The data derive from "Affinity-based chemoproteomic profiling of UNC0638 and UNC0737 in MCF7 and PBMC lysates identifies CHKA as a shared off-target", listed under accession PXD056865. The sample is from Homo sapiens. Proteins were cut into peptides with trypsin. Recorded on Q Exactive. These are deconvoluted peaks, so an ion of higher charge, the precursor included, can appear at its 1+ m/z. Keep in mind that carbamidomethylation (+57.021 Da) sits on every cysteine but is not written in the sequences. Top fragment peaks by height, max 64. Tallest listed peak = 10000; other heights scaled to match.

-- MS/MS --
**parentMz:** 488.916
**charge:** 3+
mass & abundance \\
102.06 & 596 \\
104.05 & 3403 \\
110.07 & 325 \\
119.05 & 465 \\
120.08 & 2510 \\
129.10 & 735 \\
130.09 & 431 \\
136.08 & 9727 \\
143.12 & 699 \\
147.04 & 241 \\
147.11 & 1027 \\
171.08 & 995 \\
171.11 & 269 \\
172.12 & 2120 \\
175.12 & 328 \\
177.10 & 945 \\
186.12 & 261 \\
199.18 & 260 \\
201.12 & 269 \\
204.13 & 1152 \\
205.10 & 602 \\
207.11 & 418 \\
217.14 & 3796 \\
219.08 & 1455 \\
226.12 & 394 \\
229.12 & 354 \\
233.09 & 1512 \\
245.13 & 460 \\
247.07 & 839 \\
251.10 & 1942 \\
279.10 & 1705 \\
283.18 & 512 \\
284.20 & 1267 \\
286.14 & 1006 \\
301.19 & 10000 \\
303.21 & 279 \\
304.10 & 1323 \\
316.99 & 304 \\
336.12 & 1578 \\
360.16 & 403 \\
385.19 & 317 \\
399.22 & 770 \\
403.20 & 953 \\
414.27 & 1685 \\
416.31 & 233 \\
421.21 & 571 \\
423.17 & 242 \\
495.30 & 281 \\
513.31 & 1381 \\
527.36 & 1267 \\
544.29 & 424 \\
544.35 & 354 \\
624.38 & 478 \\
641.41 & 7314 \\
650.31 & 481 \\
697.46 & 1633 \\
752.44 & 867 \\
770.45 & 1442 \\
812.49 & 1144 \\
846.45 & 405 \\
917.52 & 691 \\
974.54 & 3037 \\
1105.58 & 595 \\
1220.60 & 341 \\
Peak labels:
147.11: y1+ +K
303.21: y2+ +R
641.41: y5+ +PQI
770.45: y6+ +E
917.52: y7+ +F
974.54: y8+ +G
1105.58: y9+ +M
1220.60: y10+ +D
245.13: b2+ +ML
360.16: b3+ +D
129.10: y1-H2O+
130.09: y1-NH3+
624.38: y5-NH3+
752.44: y6-H2O+
544.29: y9-H2O++
217.14: a2+
304.10: int DMG
495.30: int PQIR
102.06: E immonium
104.05: M immonium
120.08: F immonium
What it could be:
1) MLDMGFEPQIRK | 99%
Bond coverage: 8 of 11; Residues whose order the peaks leave open: M1-L2, P8-I10